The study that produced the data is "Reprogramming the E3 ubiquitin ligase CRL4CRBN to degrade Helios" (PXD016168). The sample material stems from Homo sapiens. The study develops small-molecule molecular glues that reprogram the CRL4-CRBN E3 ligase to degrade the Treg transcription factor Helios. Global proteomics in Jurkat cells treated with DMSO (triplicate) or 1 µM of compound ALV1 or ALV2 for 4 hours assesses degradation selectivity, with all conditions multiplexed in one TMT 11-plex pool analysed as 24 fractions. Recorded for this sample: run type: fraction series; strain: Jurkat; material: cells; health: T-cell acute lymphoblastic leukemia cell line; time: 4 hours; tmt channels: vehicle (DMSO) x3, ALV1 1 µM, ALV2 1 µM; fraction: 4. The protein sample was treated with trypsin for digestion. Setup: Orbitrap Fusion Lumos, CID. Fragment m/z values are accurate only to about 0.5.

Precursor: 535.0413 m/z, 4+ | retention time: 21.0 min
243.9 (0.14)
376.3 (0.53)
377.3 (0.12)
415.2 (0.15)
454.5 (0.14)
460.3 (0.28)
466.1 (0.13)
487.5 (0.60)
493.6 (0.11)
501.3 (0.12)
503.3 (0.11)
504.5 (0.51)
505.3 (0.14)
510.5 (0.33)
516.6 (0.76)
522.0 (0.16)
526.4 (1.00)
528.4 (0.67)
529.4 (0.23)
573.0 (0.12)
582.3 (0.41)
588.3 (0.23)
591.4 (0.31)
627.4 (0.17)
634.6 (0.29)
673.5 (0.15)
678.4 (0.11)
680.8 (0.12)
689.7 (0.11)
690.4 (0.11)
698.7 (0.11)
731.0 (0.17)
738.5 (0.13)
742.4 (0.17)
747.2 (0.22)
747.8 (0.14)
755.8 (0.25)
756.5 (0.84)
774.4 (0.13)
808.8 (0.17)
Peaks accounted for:
- 376.3: y1
- 377.3: y1 iso1
- 415.2: b2
- 487.5: b11+++
- 504.5: y2 or y11+++
- 516.6: b12+++
- 528.4: b3
- 529.4: b3 iso1
- 591.4: y3
- 627.4: b4
- 634.6: y9++
- 678.4: y4
- 698.7: y10++
- 742.4: b5
- 755.8: y11++
- 774.4: b12++
Possible peptides: {"[+229.1629]-ANIVDQSHLHDSSQK[+229.1629]": "99%"}
Modified residues: a TMT 6/10/11-plex tag on the N-terminus and a TMT 6/10/11-plex tag on K15; Chemical formula: C85[13C]8H151N25[15N]2O30; Calculated monoisotopic mass: 2136.1329 Da; Error: +1.5 ppm; Intensity explained: 48%; Source protein: Phosphoinositide 3-kinase regulatory subunit 4 (PIK3R4, Q99570); Position in protein: 802-816; Taxon: Homo sapiens; Order not fixed by the main ion series: A1-N2, S7-D11, S13-Q14